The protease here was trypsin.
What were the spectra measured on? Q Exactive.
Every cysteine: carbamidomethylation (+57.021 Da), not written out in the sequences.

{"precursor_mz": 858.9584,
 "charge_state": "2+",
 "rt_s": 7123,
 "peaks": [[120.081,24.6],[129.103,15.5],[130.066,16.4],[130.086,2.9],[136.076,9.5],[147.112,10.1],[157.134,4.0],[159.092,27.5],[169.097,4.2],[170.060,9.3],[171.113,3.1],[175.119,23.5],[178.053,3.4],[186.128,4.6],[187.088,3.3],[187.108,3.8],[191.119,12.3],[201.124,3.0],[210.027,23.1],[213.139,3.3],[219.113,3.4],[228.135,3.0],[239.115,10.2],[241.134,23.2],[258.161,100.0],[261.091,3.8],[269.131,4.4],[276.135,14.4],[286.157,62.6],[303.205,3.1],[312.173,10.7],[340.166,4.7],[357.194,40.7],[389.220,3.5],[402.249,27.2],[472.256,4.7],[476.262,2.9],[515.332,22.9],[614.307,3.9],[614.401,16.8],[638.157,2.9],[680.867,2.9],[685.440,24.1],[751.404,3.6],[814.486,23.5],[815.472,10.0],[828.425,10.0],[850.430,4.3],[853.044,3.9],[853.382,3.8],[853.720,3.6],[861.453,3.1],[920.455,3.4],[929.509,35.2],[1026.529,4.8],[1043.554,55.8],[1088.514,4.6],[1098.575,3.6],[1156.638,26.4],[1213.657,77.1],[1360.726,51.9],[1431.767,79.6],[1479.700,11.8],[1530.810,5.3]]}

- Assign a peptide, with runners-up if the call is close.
  1. WVAFGLNDEAVLGAVR (confidence 0.99)

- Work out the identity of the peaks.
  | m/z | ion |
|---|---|
| 175.119 | y1 |
| 402.249 | y4 |
| 515.332 | y5 |
| 614.401 | y6 |
| 685.440 | y7 |
| 814.486 | y8 |
| 929.509 | y9 |
| 1043.554 | y10 |
| 1156.638 | y11 |
| 1213.657 | y12 |
| 1360.726 | y13 |
| 680.867 | y13(2+) |
| 1431.767 | y14 |
| 286.157 | b2 |
| 357.194 | b3 |
| 1026.529 | y10-NH3 |
| 258.161 | a2 |
| 171.113 | VA internal |
| 191.119 | AF-CO internal |
| 219.113 | AF internal |
| 228.135 | LN internal |
| 276.135 | AFG internal |
| 389.220 | AFGL internal |
| 120.081 | imm F |
| 159.092 | imm W |

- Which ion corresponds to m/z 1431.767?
  m/z 1431.767 is due to y14, that is, the last 14 residues (AFGLNDEAVLGAVR), charge 1+.

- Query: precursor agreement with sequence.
  The theoretical m/z is 858.9570, which gives an error of +1.6 ppm.

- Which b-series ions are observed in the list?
  b2 and b3.

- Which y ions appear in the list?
  y1, y4, y5, y6, y7, y8, y9, y10, y11, y12, y13 and y14.